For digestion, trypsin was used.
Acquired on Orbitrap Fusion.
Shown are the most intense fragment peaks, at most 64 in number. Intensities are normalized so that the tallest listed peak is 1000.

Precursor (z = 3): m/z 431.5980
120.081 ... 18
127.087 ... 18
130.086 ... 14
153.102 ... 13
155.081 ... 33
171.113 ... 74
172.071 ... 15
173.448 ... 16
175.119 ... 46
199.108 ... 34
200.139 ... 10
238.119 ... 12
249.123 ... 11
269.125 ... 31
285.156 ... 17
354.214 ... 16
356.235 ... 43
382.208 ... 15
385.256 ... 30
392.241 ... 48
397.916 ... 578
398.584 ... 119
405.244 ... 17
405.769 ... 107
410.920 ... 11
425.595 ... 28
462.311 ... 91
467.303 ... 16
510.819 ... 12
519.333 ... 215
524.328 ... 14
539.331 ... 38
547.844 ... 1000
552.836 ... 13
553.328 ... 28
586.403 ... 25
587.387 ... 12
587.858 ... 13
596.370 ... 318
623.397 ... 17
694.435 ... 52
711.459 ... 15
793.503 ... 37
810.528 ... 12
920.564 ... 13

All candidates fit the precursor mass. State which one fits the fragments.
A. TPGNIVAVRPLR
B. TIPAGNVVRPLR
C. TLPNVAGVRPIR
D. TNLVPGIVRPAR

A, which is TPGNIVAVRPLR. How many b and y ions does each candidate match? 11 for A, 3 for B, 3 for C and 5 for D.

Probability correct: 0.99
Fragment matches: 127.087 is internal PG-CO, 155.081 is internal PG, 171.113 is a2, 172.071 is internal GN, 175.119 is y1, 199.108 is b2, 238.119 is b3-H2O, 269.125 is internal PGN, 285.156 is internal GNI, 356.235 is y6²⁺, 382.208 is internal PGNI, 385.256 is y3, 397.916 is y11³⁺, 405.769 is y7²⁺, 425.595 is prec-H2O³⁺, 462.311 is y8²⁺, 510.819 is y9-NH3²⁺, 519.333 is y9²⁺, 524.328 is y4-NH3, 539.331 is y10-NH3²⁺, 547.844 is y10²⁺, 587.858 is y11-NH3²⁺, 596.370 is y11²⁺, 623.397 is y5-NH3, 694.435 is y6-NH3, 711.459 is y6, 793.503 is y7-NH3, 810.528 is y7